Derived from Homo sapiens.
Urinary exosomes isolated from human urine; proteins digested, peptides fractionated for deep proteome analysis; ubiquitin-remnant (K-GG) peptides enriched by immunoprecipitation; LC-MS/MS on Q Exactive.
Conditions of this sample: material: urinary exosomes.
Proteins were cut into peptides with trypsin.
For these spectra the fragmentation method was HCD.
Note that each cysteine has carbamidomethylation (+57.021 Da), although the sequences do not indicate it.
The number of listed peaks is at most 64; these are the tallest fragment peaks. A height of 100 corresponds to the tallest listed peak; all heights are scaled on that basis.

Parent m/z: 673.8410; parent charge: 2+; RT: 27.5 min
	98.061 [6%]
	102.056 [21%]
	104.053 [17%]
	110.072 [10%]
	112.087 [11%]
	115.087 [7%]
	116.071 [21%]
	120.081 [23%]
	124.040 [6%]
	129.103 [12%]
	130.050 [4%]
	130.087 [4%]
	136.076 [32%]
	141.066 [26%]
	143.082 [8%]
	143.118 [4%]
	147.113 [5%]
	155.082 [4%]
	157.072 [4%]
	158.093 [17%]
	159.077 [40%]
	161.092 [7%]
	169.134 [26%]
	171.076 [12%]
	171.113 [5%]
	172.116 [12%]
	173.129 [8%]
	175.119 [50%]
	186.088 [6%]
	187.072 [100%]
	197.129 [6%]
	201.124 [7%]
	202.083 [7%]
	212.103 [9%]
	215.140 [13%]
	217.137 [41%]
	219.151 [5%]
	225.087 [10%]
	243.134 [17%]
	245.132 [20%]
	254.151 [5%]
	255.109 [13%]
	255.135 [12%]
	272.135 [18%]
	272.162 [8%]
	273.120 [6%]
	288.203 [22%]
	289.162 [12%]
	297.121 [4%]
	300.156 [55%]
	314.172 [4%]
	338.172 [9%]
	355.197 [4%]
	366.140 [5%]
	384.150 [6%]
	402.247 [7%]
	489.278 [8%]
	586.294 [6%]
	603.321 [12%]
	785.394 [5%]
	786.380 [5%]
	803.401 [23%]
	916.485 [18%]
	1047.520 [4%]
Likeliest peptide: GELMLEANSINR [firm]
Modified residues: none | Elemental formula: C55H95N17O20S | Theoretical neutral mass: 1345.6660 Da | Precursor mass error: +1.1 ppm | Share of listed intensity explained: 63% | Cleavages seen: 9 of 11 | Stretches of unproven order: G1-E2, E6-A7
Ion assignments:
102.056,imm. E
104.053,imm. M
112.087,imm. R-NH3
158.093,y1-NH3
159.077,a2
173.129,int SI-CO
175.119,y1
186.088,int AN
187.072,b2
201.124,int SI
202.083,int NS
215.140,int EL-CO
217.137,int LM-CO
243.134,int EL
245.132,int LM
255.109,int ANS-H2O
272.135,y2-NH3
272.162,a3
273.120,int ANS
289.162,y2
300.156,b3
314.172,int LEA
402.247,y3
489.278,y4
586.294,y5-NH3
603.321,y5
785.394,y7-H2O
786.380,y7-NH3
803.401,y7
916.485,y8
1047.520,y9